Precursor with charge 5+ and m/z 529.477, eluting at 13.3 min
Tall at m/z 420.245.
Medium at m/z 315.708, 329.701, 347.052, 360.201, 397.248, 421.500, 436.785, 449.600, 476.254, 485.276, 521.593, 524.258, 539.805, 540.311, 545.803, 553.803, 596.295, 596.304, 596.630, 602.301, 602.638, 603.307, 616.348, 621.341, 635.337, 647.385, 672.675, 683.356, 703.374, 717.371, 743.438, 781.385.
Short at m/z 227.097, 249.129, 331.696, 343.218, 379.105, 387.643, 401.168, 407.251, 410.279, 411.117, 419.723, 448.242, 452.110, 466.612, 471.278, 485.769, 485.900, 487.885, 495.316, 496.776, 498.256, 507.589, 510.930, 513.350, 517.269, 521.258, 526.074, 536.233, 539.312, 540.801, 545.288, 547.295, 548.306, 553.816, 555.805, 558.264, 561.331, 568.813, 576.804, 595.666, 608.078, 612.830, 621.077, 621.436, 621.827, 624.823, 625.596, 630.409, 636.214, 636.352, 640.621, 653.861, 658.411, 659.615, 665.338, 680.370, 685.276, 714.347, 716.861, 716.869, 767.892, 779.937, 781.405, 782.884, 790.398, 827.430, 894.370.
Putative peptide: RWIRTQQHYYEKDPKRIYY - 90%
Molecular formula: C123H179N35O31
Theoretical neutral mass: 2642.3506 Da
Intensity explained: 25%
Cleavages seen: 7 of 18
Order taken from the database: W2-Q7, K12-D13, P14-Y19
Ion assignments:
420.245 y6^2
485.276 b7^2
498.256 y18^5
521.258 b11^3
526.074 parent-17^5
545.288 b8-17^2
553.803 b8^2
602.301 b13^3
602.638 b13^3 iso1
635.337 b9^2
716.869 b10^2
781.385 b11^2

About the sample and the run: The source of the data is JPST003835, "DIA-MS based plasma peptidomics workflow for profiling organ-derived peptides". Biological source: Mus musculus. Sample conditions: material: muscle; extract: endogenous peptide extract. The workflow contained no protease digestion step. The instrument in this experiment was timsTOF HT.